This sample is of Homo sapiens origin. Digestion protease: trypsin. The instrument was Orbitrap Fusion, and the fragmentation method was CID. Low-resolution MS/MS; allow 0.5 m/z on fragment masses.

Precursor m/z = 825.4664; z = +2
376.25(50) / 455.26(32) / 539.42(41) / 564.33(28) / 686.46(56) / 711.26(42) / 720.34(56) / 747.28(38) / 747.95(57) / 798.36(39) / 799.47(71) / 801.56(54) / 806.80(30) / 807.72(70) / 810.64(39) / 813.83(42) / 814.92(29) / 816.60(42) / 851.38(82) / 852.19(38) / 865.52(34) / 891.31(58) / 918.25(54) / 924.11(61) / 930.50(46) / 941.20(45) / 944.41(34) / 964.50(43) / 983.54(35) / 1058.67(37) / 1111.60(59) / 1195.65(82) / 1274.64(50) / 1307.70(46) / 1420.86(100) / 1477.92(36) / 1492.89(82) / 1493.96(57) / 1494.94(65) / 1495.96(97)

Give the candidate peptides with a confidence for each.
#1 (+229.16)-PQHQMLFYK(+229.16) (confidence 0.99)

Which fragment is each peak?
376.25,y1
455.26,b2
539.42,y2
564.33,a3
686.46,y3
720.34,b4
799.47,y4
816.60,prec-18^2+
851.38,b5
852.19,b5 M+1
930.50,y5
964.50,b6
1058.67,y6
1111.60,b7
1195.65,y7
1274.64,b8

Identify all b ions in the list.
b2, b4, b5, b6, b7 and b8.